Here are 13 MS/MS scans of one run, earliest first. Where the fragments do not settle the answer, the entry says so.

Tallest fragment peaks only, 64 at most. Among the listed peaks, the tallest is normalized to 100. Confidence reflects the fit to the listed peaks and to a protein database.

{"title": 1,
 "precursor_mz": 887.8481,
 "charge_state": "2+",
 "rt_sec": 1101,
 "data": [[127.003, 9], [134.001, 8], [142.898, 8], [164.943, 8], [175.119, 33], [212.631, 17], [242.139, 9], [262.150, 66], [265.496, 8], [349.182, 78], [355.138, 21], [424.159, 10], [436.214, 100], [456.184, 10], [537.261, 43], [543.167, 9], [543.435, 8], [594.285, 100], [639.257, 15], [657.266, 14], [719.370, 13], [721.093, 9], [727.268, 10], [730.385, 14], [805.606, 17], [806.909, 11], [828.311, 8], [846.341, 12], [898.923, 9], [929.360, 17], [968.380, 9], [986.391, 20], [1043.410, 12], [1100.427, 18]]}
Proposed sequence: SGGGGGSSGAGGGPSC[Trioxidation]GTSSSR
Match confidence: tentative, 40%
Lower-ranked matches: none
Observed mass: 1773.682 Da
Labelled peaks:
| m/z | ion |
|---|---|
| 175.12 | y(1)+ |
| 262.15 | y(2)+ |
| 349.18 | y(3)+ |
| 355.14 | b(6)-H2O+ |
| 436.21 | y(4)+ |
| 537.26 | y(5)+ |
| 594.29 | y(6)+ |
| 657.27 | b(10)-H2O+ |
| 727.27 | y(7)-H2O+ |
| 828.31 | b(13)-H2O+ |
| 846.34 | b(13)+ |
| 929.36 | y(9)+ |
| 968.38 | y(10)-H2O+ |
| 986.39 | y(10)+ |
| 1043.41 | y(11)+ |
| 1100.43 | y(12)+ |

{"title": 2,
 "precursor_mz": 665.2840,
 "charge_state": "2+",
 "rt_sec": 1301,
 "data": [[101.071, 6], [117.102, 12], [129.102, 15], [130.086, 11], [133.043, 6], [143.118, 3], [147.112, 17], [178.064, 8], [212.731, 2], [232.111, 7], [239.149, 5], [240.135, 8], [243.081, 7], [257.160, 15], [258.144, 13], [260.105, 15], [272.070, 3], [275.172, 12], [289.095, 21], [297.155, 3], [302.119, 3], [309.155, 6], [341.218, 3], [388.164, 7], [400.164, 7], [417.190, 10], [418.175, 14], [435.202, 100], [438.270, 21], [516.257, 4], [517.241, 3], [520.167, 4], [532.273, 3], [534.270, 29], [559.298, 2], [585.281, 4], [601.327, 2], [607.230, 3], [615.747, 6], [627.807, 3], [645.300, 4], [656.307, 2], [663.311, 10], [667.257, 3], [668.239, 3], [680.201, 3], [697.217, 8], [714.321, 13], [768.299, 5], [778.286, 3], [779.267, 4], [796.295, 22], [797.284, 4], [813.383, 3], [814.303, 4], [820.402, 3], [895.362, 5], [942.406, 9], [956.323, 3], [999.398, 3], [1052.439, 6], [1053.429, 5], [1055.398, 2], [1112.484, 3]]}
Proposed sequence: VC[Carbamidomethyl]QKC[Trioxidation]EVC[Carbamidomethyl]QK
Match confidence: fairly confident, 90%
Lower-ranked matches: none
Backbone bonds with an ion: 9 of 9
Organism: Mus musculus
Observed mass: 1328.553 Da
Labelled peaks:
| m/z | ion |
|---|---|
| 101.07 | Q immonium |
| 129.10 | y(1)-H2O+ |
| 130.09 | y(1)-NH3+ |
| 133.04 | C(cam) immonium |
| 147.11 | y(1)+ |
| 232.11 | a(2)+ |
| 257.16 | y(2)-H2O+ |
| 258.14 | y(2)-NH3+ |
| 260.11 | b(2)+ |
| 275.17 | y(2)+ |
| 289.10 | int C[Carbamidomethyl]Q |
| 388.16 | b(3)+ |
| 417.19 | y(3)-H2O+ |
| 418.18 | y(3)-NH3+ |
| 435.20 | y(3)+ |
| 516.26 | b(4)+ |
| 517.24 | y(4)-NH3+ |
| 534.27 | y(4)+ |
| 607.23 | y(9)-NH3++ |
| 615.75 | y(9)++ |
| 645.30 | y(5)-H2O+ |
| 663.31 | y(5)+ |
| 667.26 | b(5)+ |
| 768.30 | a(6)+ |
| 778.29 | b(6)-H2O+ |
| 779.27 | b(6)-NH3+ |
| 796.30 | b(6)+ |
| 797.28 | y(6)-NH3+ |
| 814.30 | y(6)+ |
| 895.36 | b(7)+ |
| 942.41 | y(7)+ |
| 1052.44 | y(8)-H2O+ |
| 1053.43 | y(8)-NH3+ |
| 1055.40 | b(8)+ |

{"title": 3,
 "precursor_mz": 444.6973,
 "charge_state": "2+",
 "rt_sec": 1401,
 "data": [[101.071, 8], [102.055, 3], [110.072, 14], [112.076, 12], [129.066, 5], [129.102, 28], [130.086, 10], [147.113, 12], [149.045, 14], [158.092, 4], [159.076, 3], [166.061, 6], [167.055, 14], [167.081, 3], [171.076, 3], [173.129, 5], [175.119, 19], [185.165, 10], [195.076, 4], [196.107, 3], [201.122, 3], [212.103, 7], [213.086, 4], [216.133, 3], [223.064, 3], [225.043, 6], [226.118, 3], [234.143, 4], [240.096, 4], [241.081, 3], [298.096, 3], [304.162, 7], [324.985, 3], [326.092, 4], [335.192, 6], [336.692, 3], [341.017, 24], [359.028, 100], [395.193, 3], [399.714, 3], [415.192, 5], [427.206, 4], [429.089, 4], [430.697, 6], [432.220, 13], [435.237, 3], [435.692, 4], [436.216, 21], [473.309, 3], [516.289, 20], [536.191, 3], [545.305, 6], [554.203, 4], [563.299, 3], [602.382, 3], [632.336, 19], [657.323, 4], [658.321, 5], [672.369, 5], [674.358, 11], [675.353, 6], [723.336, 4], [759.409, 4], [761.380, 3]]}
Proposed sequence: [Formyl]-HC[Carbamidomethyl]LDTSK
Match confidence: tentative, 40%
Lower-ranked matches: none
Observed mass: 887.380 Da
Labelled peaks:
| m/z | ion |
|---|---|
| 110.07 | H immonium |
| 129.10 | y(1)-H2O+ |
| 130.09 | y(1)-NH3+ |
| 147.11 | y(1)+ |
| 166.06 | b(1)+ |
| 216.13 | y(2)-H2O+ |
| 234.14 | y(2)+ |
| 298.10 | a(2)+ |
| 326.09 | b(2)+ |
| 335.19 | y(3)+ |
| 435.69 | parent-H2O++ |
| 536.19 | b(4)-H2O+ |
| 554.20 | b(4)+ |
| 563.30 | y(5)+ |
| 723.34 | y(6)+ |

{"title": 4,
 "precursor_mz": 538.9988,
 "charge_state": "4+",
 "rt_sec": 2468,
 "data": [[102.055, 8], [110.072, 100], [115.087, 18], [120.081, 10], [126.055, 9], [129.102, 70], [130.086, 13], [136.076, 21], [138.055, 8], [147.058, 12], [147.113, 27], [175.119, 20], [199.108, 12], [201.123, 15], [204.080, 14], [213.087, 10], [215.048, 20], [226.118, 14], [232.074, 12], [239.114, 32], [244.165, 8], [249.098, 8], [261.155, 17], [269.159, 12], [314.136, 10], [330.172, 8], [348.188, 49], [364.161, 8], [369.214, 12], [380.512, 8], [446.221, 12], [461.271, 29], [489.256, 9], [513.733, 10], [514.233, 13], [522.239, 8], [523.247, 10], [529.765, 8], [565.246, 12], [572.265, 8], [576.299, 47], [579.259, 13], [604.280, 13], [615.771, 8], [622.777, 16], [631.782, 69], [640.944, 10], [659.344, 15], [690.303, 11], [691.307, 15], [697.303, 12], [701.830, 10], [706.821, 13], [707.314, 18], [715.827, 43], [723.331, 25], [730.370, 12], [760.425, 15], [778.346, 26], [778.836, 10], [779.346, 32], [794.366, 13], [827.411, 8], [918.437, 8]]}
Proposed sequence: HTHIDKPDC[Propionamide]SGPAM[Oxidation]DISNK
Match confidence: leaning, 65%
Lower-ranked matches: none
Observed mass: 2151.966 Da
Labelled peaks:
| m/z | ion |
|---|---|
| 110.07 | H immonium |
| 129.10 | y(1)-H2O+ |
| 130.09 | y(1)-NH3+ |
| 147.11 | y(1)+ |
| 201.12 | int IS |
| 213.09 | int PD |
| 226.12 | int GPA |
| 239.11 | b(2)+ |
| 261.16 | y(2)+ |
| 330.17 | y(3)-H2O+ |
| 348.19 | y(3)+ |
| 461.27 | y(4)+ |
| 489.26 | b(4)+ |
| 576.30 | y(5)+ |
| 604.28 | b(5)+ |
| 622.78 | b(11)-H2O++ |
| 631.78 | b(11)++ |
| 706.82 | b(13)-H2O++ |
| 707.31 | b(13)-NH3++ |
| 715.83 | b(13)++ |
| 723.33 | y(6)+ |
| 730.37 | y(7)-CH4SO+ |
| 794.37 | y(7)+ |

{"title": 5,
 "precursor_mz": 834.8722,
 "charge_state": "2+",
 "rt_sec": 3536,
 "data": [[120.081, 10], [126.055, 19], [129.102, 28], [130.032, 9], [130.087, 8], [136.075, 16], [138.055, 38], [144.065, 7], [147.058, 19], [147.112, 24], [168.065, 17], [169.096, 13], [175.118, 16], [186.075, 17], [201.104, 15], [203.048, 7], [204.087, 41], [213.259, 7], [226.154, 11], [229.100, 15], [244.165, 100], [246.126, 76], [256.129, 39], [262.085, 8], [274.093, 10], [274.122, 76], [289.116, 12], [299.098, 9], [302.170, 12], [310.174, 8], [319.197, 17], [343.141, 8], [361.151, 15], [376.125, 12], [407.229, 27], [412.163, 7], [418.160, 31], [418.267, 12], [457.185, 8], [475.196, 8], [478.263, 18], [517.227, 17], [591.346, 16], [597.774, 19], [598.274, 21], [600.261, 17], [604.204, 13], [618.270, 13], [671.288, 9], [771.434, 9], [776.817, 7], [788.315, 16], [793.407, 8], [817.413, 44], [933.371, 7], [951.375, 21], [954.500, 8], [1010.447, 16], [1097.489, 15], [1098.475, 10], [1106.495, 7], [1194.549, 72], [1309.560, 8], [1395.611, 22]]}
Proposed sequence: VC[Propionamide]SNPSGC[Carbamidomethyl]SDIAYPK
Match confidence: leaning, 75%
Lower-ranked matches: none
Observed mass: 1667.730 Da
Labelled peaks:
| m/z | ion |
|---|---|
| 129.10 | y(1)-H2O+ |
| 130.09 | y(1)-NH3+ |
| 136.08 | Y immonium |
| 147.11 | y(1)+ |
| 226.15 | y(2)-H2O+ |
| 244.17 | y(2)+ |
| 246.13 | a(2)+ |
| 262.09 | int C[Propionamide]S |
| 274.12 | b(2)+ |
| 343.14 | b(3)-H2O+ |
| 361.15 | b(3)+ |
| 376.13 | int C[Propionamide]SN |
| 407.23 | y(3)+ |
| 457.19 | b(4)-H2O+ |
| 475.20 | b(4)+ |
| 478.26 | y(4)+ |
| 591.35 | y(5)+ |
| 597.77 | y(11)++ |
| 598.27 | y(11)++ 13C |
| 604.20 | int PSGC[Carbamidomethyl]SD |
| 776.82 | y(14)-NH3++ |
| 793.41 | y(7)+ |
| 1010.45 | y(9)+ |
| 1097.49 | y(10)+ |
| 1194.55 | y(11)+ |
| 1395.61 | y(13)+ |

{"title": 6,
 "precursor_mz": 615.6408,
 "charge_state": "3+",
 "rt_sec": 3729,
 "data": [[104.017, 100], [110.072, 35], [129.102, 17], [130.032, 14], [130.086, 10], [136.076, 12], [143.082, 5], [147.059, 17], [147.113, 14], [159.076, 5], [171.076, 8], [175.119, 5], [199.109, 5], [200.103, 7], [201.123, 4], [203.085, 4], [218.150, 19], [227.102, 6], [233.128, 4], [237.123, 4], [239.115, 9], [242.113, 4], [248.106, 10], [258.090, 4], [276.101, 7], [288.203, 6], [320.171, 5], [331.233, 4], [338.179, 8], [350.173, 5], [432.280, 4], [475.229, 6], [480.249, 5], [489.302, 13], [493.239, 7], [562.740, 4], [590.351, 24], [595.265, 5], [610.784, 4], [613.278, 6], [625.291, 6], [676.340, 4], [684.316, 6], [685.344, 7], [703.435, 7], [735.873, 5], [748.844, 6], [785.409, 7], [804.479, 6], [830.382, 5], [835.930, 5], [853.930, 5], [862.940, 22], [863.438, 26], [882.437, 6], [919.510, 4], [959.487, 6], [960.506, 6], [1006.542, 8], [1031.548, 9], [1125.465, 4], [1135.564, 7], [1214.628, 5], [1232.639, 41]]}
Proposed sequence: C[Propionamide]TVTHPESDTLTGTIAK
Match confidence: fairly confident, 90%
Lower-ranked matches: none
Backbone bonds with an ion: 15 of 16
Observed mass: 1843.901 Da
Labelled peaks:
| m/z | ion |
|---|---|
| 110.07 | H immonium |
| 129.10 | y(1)-H2O+ |
| 130.09 | y(1)-NH3+ |
| 147.06 | a(1)+ |
| 147.11 | y(1)+ |
| 159.08 | int TG |
| 199.11 | int PE-CO |
| 201.12 | y(2)-NH3+ |
| 218.15 | y(2)+ |
| 227.10 | int PE |
| 239.12 | int TH |
| 248.11 | a(2)+ |
| 258.09 | b(2)-H2O+ |
| 276.10 | b(2)+ |
| 320.17 | int VTH-H2O |
| 331.23 | y(3)+ |
| 338.18 | int VTH |
| 432.28 | y(4)+ |
| 489.30 | y(5)+ |
| 562.74 | b(10)-H2O++ |
| 590.35 | y(6)+ |
| 595.27 | b(5)-H2O+ |
| 613.28 | b(5)+ |
| 676.34 | y(13)-H2O++ |
| 685.34 | y(13)++ |
| 703.44 | y(7)+ |
| 735.87 | y(14)++ |
| 748.84 | b(14)-H2O++ |
| 785.41 | y(15)++ |
| 804.48 | y(8)+ |
| 835.93 | y(16)++ |
| 919.51 | y(9)+ |
| 1006.54 | y(10)+ |
| 1214.63 | y(12)-H2O+ |
| 1232.64 | y(12)+ |

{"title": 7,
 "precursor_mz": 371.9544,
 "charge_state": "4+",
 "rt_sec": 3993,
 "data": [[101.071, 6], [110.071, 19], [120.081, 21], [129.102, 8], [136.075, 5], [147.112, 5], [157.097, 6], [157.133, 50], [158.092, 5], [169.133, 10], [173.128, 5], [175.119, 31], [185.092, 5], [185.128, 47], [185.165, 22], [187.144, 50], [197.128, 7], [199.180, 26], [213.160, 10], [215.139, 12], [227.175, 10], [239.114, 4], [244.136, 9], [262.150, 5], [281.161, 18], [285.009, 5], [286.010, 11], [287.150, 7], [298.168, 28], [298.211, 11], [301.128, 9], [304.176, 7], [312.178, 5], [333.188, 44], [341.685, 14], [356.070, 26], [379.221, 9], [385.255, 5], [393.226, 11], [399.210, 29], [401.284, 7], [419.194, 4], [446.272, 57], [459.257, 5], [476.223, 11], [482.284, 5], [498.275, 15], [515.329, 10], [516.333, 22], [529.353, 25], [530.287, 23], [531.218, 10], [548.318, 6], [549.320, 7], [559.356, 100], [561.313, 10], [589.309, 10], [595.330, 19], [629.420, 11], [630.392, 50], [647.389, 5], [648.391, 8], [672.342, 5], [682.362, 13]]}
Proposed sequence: FRN[Deamidated]GLTLSPVSHR
Match confidence: fairly confident, 95%
Lower-ranked matches: none
Backbone bonds with an ion: 9 of 12
Organism: Mus musculus
Observed mass: 1483.788 Da
Labelled peaks:
| m/z | ion |
|---|---|
| 110.07 | H immonium |
| 120.08 | F immonium |
| 158.09 | y(1)-NH3+ |
| 175.12 | y(1)+ |
| 287.15 | b(2)-NH3+ |
| 298.17 | y(5)++ |
| 304.18 | b(2)+ |
| 312.18 | y(2)+ |
| 341.69 | y(6)++ |
| 399.21 | y(3)+ |
| 476.22 | b(4)+ |
| 498.28 | y(4)+ |
| 561.31 | a(5)+ |
| 589.31 | b(5)+ |
| 595.33 | y(5)+ |
| 672.34 | b(6)-H2O+ |
| 682.36 | y(6)+ |

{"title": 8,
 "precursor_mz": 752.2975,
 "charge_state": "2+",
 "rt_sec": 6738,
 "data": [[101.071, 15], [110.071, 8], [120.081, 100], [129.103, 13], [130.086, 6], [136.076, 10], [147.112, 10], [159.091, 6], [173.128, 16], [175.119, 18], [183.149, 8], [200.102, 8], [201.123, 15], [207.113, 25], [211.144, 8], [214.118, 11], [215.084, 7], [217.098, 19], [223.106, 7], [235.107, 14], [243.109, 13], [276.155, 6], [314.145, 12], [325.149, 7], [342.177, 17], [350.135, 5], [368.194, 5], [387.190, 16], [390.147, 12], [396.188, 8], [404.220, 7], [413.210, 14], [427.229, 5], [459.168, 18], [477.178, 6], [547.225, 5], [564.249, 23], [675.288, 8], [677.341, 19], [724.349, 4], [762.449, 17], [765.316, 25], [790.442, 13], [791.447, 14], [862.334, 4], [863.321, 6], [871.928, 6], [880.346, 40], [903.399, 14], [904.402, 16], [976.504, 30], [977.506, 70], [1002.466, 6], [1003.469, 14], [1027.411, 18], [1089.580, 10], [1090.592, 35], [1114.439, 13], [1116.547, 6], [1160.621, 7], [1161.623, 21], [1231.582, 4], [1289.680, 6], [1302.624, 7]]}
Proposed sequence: C[Pyro-carbamidomethyl]VFSFDSNC[Carbamidomethyl]QEK
Match confidence: leaning, 70%
Lower-ranked matches: none
Observed mass: 1502.580 Da
Labelled peaks:
| m/z | ion |
|---|---|
| 101.07 | Q immonium |
| 120.08 | F immonium |
| 129.10 | y(1)-H2O+ |
| 130.09 | y(1)-NH3+ |
| 147.11 | y(1)+ |
| 215.08 | a(2)+ |
| 276.16 | y(2)+ |
| 350.14 | int SFD |
| 387.19 | y(3)-NH3+ |
| 390.15 | b(3)+ |
| 459.17 | b(4)-H2O+ |
| 477.18 | b(4)+ |
| 564.25 | y(4)+ |
| 765.32 | y(6)+ |
| 862.33 | y(7)-H2O+ |
| 863.32 | y(7)-NH3+ |
| 880.35 | y(7)+ |
| 1027.41 | y(8)+ |
| 1114.44 | y(9)+ |

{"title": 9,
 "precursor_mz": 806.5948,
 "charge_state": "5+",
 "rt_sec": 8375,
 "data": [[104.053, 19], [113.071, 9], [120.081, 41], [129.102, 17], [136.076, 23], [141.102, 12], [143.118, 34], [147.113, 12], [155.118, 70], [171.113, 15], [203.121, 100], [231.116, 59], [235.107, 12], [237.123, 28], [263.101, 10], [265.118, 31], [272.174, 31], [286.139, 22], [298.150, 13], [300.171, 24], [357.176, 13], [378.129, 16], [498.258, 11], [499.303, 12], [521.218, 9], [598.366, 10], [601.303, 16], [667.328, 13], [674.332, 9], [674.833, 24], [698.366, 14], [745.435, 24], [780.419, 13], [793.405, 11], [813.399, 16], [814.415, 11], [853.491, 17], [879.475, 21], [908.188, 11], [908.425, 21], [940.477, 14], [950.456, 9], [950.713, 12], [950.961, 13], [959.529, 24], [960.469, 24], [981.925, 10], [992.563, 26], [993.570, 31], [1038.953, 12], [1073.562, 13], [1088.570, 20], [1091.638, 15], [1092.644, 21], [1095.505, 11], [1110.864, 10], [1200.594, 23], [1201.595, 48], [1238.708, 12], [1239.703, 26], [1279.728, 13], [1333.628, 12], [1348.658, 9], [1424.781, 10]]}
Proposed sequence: VMAVDALASSHPLSSPADEIKTPDQIMELFDSITYSK + a sodium ion in place of a proton (+21.982 Da) (site open)
Match confidence: tentative, 40%
Lower-ranked matches: none
Observed mass: 4027.938 Da
Labelled peaks:
| m/z | ion |
|---|---|
| 104.05 | M immonium |
| 120.08 | F immonium |
| 129.10 | y(1)-H2O+ |
| 136.08 | Y immonium |
| 147.11 | y(1)+ |
| 203.12 | a(2)+ |
| 231.12 | b(2)+ |
| 286.14 | int AVD |
| 357.18 | int AVDA |
| 498.26 | y(4)+ |
| 667.33 | y(11)++ |
| 698.37 | y(6)+ |
| 813.40 | y(7)+ |
| 960.47 | y(8)+ |
| 1073.56 | y(9)+ |
| 1333.63 | y(11)+ |
| 1348.66 | b(26)++ |

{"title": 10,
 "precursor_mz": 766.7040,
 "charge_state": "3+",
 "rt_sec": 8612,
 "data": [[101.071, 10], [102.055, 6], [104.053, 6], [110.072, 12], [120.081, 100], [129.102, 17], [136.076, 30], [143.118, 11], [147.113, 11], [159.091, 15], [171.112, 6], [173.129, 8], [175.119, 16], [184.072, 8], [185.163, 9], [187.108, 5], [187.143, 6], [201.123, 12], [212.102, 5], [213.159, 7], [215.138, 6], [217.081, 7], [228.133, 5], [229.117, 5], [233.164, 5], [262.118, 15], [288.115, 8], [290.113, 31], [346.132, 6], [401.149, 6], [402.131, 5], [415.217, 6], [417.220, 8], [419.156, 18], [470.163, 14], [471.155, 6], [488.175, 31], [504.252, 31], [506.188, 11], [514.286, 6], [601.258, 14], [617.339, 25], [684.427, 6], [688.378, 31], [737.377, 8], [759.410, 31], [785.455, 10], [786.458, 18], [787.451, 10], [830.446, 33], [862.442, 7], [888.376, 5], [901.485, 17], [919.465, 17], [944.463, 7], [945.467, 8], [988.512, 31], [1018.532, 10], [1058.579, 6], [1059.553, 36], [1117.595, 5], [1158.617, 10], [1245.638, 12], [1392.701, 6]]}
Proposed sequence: [Formyl]-NFESLSEAFSVASAAAALSQNR
Match confidence: fairly confident, 85%
Lower-ranked matches: none
Backbone bonds with an ion: 15 of 21
Organism: Mus musculus
Observed mass: 2297.090 Da
Labelled peaks:
| m/z | ion |
|---|---|
| 101.07 | Q immonium |
| 102.06 | E immonium |
| 120.08 | F immonium |
| 143.12 | int VA-CO |
| 171.11 | int VA |
| 173.13 | int SL-CO |
| 175.12 | y(1)+ |
| 187.11 | int SV |
| 201.12 | int SL |
| 217.08 | int ES |
| 262.12 | a(2)+ |
| 290.11 | b(2)+ |
| 401.15 | b(3)-H2O+ |
| 402.13 | b(3)-NH3+ |
| 417.22 | y(3)+ |
| 419.16 | b(3)+ |
| 488.18 | b(4)-H2O+ |
| 504.25 | y(4)+ |
| 506.19 | b(4)+ |
| 601.26 | b(5)-H2O+ |
| 617.34 | y(5)+ |
| 688.38 | y(6)+ |
| 759.41 | y(7)+ |
| 830.45 | y(8)+ |
| 888.38 | b(8)-H2O+ |
| 901.49 | y(9)+ |
| 988.51 | y(10)+ |
| 1059.55 | y(11)+ |
| 1158.62 | y(12)+ |
| 1245.64 | y(13)+ |

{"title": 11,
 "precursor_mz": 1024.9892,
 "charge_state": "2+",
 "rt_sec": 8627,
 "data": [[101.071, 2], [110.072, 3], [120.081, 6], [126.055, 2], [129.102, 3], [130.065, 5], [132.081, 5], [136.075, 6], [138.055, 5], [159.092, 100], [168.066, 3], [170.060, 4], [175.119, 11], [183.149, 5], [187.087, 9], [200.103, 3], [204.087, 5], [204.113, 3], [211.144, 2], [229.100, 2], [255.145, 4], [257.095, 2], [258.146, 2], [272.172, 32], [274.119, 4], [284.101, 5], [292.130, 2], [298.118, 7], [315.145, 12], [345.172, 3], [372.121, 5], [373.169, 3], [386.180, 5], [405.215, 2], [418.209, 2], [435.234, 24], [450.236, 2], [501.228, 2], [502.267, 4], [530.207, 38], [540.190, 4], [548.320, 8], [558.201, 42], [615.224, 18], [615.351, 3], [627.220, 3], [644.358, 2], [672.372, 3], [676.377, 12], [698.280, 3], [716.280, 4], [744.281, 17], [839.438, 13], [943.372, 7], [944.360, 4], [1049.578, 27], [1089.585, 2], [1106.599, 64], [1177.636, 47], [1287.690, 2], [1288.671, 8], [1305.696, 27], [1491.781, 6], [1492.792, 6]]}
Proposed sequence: C[Pyro-carbamidomethyl]LDWWQAGPIYQIYPR
Match confidence: leaning, 75%
Lower-ranked matches: none
Observed mass: 2047.964 Da
Labelled peaks:
| m/z | ion |
|---|---|
| 101.07 | Q immonium |
| 136.08 | Y immonium |
| 159.09 | W immonium |
| 175.12 | y(1)+ |
| 183.15 | int PI-CO |
| 200.10 | int QA |
| 211.14 | int PI |
| 229.10 | a(2)+ |
| 255.15 | y(2)-NH3+ |
| 257.10 | b(2)+ |
| 272.17 | y(2)+ |
| 292.13 | int YQ |
| 315.15 | int WQ |
| 372.12 | b(3)+ |
| 386.18 | int WQA |
| 405.22 | int IYQ |
| 418.21 | y(3)-NH3+ |
| 435.23 | y(3)+ |
| 501.23 | int WWQ |
| 502.27 | int PIYQ |
| 530.21 | a(4)+ |
| 540.19 | b(4)-H2O+ |
| 548.32 | y(4)+ |
| 558.20 | b(4)+ |
| 615.35 | int PIYQI |
| 676.38 | y(5)+ |
| 744.28 | b(5)+ |
| 839.44 | y(6)+ |
| 943.37 | b(7)+ |
| 1049.58 | y(8)+ |
| 1106.60 | y(9)+ |
| 1177.64 | y(10)+ |
| 1288.67 | y(11)-NH3+ |
| 1305.70 | y(11)+ |
| 1491.78 | y(12)+ |
| 1492.79 | y(12)+ 13C |

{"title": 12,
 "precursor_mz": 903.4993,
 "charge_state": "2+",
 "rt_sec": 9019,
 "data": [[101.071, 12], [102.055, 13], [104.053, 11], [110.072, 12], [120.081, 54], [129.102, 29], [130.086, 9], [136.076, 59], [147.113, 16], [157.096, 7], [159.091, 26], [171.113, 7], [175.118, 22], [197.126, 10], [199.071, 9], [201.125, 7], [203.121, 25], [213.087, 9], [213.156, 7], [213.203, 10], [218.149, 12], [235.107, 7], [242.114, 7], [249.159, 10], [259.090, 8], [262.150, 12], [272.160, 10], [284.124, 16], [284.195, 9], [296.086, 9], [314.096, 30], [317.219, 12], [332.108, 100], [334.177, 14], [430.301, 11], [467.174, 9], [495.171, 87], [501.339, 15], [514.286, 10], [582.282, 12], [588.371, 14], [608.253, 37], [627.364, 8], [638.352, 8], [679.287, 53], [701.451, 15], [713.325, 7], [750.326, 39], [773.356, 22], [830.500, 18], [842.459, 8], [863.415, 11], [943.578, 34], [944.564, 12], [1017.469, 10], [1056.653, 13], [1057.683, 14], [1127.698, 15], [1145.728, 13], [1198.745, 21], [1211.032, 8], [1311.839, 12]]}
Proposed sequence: [Formyl]-SSEYIAAILELSALVAK
Match confidence: fairly confident, 90%
Lower-ranked matches: none
Backbone bonds with an ion: 14 of 16
Organism: Mus musculus
Observed mass: 1804.984 Da
Labelled peaks:
| m/z | ion |
|---|---|
| 102.06 | E immonium |
| 129.10 | y(1)-H2O+ |
| 130.09 | y(1)-NH3+ |
| 136.08 | Y immonium |
| 147.11 | y(1)+ |
| 171.11 | int VA |
| 201.13 | y(2)-NH3+ |
| 218.15 | y(2)+ |
| 272.16 | int LSA |
| 284.20 | int ALV |
| 314.10 | b(3)-H2O+ |
| 317.22 | y(3)+ |
| 332.11 | b(3)+ |
| 430.30 | y(4)+ |
| 467.17 | a(4)+ |
| 495.17 | b(4)+ |
| 501.34 | y(5)+ |
| 588.37 | y(6)+ |
| 608.25 | b(5)+ |
| 679.29 | b(6)+ |
| 701.45 | y(7)+ |
| 750.33 | b(7)+ |
| 830.50 | y(8)+ |
| 863.42 | b(8)+ |
| 943.58 | y(9)+ |
| 1056.65 | y(10)+ |
| 1127.70 | y(11)+ |
| 1198.75 | y(12)+ |
| 1311.84 | y(13)+ |

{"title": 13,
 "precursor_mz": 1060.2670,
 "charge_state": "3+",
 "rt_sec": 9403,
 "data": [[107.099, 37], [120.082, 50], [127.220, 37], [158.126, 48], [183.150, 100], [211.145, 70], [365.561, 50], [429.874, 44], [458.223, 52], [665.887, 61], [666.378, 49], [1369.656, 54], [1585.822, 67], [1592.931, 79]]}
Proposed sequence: none found
Observed mass: 3177.779 Da

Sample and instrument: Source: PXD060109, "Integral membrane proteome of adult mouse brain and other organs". Source species: Mus musculus. Sample details: genotype: wild type; material: intestine; extract: integral membrane fraction (carbonate-extracted); time: adult. Protease for the digest: trypsin.